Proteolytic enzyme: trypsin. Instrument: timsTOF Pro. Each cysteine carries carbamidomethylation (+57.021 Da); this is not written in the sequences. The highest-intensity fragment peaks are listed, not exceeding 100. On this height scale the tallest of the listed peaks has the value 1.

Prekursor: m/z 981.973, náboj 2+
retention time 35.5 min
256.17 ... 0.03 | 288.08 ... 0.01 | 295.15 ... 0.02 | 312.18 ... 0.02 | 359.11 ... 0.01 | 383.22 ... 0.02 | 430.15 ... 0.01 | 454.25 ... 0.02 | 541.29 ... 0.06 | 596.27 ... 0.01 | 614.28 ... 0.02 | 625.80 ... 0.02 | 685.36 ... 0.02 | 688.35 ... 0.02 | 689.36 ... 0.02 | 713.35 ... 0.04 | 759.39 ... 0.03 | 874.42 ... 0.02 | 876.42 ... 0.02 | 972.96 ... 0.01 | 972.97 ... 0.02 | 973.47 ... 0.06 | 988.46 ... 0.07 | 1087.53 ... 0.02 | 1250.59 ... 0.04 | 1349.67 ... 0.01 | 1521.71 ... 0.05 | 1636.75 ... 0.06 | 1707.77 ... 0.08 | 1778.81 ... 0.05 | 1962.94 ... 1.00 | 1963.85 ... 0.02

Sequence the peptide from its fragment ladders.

The neutral mass is 1961.931 Da for the 2+ precursor at m/z 981.973.

y series, read from the C-terminus, starting from water plus a proton (19.018):
y2 312.18: +293.16 = a gap (could be H + R, in either order)
y3 383.22: +71.04 = A
y4 454.25: +71.03 = A
y5 541.29: +87.04 = S
y6 688.35: +147.06 = F
y7 759.39: +71.04 = A
y8 874.42: +115.03 = D
y9 988.46: +114.04 = N
y10 1087.53: +99.07 = V
y11 1250.59: +163.06 = Y
y12 1349.67: +99.08 = V
y14 1521.71: +172.04 = a gap (could be D + G, in either order)
y15 1636.75: +115.04 = a gap consistent with D
y16 1707.77: +71.02 = A
y17 1778.81: +71.04 = A
From the final y ion to the whole peptide (MH+): 184.13 = a gap (could be A + L/I, in either order)

b ladder from the N-terminus, baseline proton = 1.007:
b 256.17: +255.16 = a gap (could be R + V, in either order)
b 614.28: +358.11 = an unresolved gap
b 713.35: +99.07 = V
b 876.42: +163.07 = Y

Result: <gap 184.13>AA<gap 115.04><gap 172.04>VYVNDAFSAA<gap 293.16>, incomplete where a mass is shown.

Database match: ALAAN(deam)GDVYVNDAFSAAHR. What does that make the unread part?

AL accounts for the 184.13 gap (calc. 184.121).
N(deam) accounts for the 115.04 gap (calc. 115.027).
GD accounts for the 172.04 gap (calc. 172.048).
HR accounts for the 293.16 gap (calc. 293.160).
Whole peptide: calculated 1961.923 Da, measured 1961.931.

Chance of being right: 0.99
Ions assigned:
mz,ion
312.18,y2 +HR
383.22,y3 +A
454.25,y4 +A
541.29,y5 +S
688.35,y6 +F
759.39,y7 +A
874.42,y8 +D
988.46,y9 +N
1087.53,y10 +V
1250.59,y11 +Y
625.80,y11^2
1349.67,y12 +V
1521.71,y14 +GD
1636.75,y15 +N(deam)
1707.77,y16 +A
1778.81,y17 +A
256.17,b3 +ALA
614.28,b7
713.35,b8 +V
876.42,b9 +Y
295.15,y2-NH3
596.27,b7-H2O
685.36,a8
972.96,p-H2O^2
973.47,p-NH3^2
1962.94,p